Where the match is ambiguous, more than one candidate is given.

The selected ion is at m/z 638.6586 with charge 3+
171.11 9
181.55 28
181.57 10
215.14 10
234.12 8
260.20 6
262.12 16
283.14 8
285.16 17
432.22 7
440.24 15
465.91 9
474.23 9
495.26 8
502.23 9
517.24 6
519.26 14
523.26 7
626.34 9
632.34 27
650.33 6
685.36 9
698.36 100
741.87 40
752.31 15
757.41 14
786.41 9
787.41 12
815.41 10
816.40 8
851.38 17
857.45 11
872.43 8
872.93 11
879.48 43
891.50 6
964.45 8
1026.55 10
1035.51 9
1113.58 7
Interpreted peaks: y8 879.48 | y8 2+ 440.24 | y9 +F 1026.55 | y10 +S 1113.58 | y13 2+ +PGQ 698.36 | y14 2+ +S 741.87 | y15 2+ +F 815.41 | y16 2+ +N 872.43 | b2 +GL 171.11 | b3 +N 285.16 | b4 +F 432.22 | b5 +S 519.26 | b5-NH3 502.23 | int(NF-CO) 234.12 | int(NF) 262.12 | int(PGQ) 283.14 | int(PGQSF) 517.24 | y16 2+ M+1 872.93
Hits:
  GLNFSPGQSFPASQAHLR | fairly confident
Mods: none
Chemical formula: C85H128N26O25
Cleavages seen: 7 of 17
Species: Bos taurus
Observed mass: 1912.954 Da
Residues the ladder does not order: G1-L2, P6-Q8, P11-R18

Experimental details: Taxon: Mus musculus. Sample details: strain: immortalized bone-marrow-derived macrophages (iBMDM); material: cells; genotype: AOAH knockout; treatment: Pam3CSK4 priming then transfected Kdo2-lipid A (double stimulation); time: 6 h priming then 24 h transfection. Protease: trypsin. Instrument: LTQ Orbitrap Elite; fragmentation: HCD.